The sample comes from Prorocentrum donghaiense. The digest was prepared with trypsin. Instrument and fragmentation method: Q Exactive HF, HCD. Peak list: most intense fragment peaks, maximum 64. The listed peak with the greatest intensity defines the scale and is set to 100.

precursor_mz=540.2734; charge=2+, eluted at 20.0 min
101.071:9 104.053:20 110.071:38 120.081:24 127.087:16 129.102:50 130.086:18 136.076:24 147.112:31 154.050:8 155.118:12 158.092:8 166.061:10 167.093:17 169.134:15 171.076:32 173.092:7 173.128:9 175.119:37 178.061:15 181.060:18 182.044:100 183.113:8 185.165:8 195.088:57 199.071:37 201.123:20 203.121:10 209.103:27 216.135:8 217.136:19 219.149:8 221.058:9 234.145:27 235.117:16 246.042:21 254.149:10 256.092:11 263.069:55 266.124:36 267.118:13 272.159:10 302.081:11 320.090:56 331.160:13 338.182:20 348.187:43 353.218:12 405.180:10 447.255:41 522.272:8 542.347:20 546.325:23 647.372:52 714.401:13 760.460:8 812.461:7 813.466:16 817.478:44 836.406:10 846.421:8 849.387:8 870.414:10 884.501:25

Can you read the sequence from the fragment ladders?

The neutral mass calculated from the precursor m/z 540.2734 and charge 2+ is 1078.532 Da.

y ladder from the C-terminus, baseline water + proton = 19.018:
y1 147.112: +128.094 = K
y2 234.145: +87.033 = S
y3 348.187: +114.042 = N
y4 447.255: +99.068 = V
y5 546.325: +99.070 = V
y6 647.372: +101.047 = T
y7 760.460: +113.088 = L/I
y8 817.478: +57.018 = G
Remainder from the last y ion to MH+: 262.06 = possibly D + M(+15.99), or M + M

b ions read from the N-terminal end; the starting point is a proton (1.007):
b2 263.069: +262.062 = possibly D + M(+15.99), or M + M
b3 320.090: +57.021 = G

That gives {262.062}GLTVVNSK; these steps do not settle the rest. Any L could be I.

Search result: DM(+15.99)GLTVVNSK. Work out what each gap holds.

262.062 = DM(+15.99) (calculated 262.062)
Calculated mass 1078.533 Da; observed 1078.532 Da.

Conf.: 0.99
Assignments: 147.112 = y1 +K, 234.145 = y2 +S, 348.187 = y3 +N, 447.255 = y4 +V, 546.325 = y5 +V, 647.372 = y6 +T, 760.460 = y7 +L, 817.478 = y8 +G, 263.069 = b2 +DM(+15.99), 320.090 = b3 +G, 129.102 = y1-H2O, 130.086 = y1-NH3, 216.135 = y2-H2O, 331.160 = y3-NH3, 199.071 = b2-CH4SO, 256.092 = b3-CH4SO, 302.081 = b3-H2O, 254.149 = int GLT-H2O, 272.159 = int GLT, 104.053 = imm. M